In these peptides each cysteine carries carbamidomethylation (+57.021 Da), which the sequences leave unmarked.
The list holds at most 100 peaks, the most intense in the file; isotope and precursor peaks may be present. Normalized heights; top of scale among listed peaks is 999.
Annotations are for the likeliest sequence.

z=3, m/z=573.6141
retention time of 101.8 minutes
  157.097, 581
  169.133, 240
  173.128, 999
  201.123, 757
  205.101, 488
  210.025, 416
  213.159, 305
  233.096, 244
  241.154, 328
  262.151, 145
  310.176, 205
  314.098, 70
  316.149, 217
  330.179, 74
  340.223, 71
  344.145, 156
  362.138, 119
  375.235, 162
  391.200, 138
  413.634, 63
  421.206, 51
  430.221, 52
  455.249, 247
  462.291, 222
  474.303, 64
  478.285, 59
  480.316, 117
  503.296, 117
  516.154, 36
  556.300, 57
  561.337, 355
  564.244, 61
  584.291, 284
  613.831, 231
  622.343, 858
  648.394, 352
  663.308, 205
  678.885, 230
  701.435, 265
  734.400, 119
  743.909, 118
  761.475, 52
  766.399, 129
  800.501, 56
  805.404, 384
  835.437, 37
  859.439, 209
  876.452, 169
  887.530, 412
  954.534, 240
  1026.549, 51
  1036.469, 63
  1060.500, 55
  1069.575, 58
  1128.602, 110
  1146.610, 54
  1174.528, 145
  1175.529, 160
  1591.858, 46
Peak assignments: a2 213.159, b2 241.154, y2 262.151, int ESV 316.149, b3 340.223, int VDE 344.145, y3 375.235, b4 455.249, y4 474.303, a5 556.300, y5 561.337, b5 584.291, y7 805.404, y9 1036.469
Proposed peptides:
- [Delta:H(2)C(2)]-TLVDEVCADESVLSR | probable, 85%
PTMs: an acetaldehyde adduct on the N-terminus | Measured neutral mass: 1717.820 Da | Order taken from the database: T1-L2, C7-A8, D9-E10, S14-R15

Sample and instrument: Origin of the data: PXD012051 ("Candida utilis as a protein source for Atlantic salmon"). Derived from Salmo salar. Sample conditions: material: blood plasma. Enzyme: trypsin. Spectra were acquired on Q Exactive.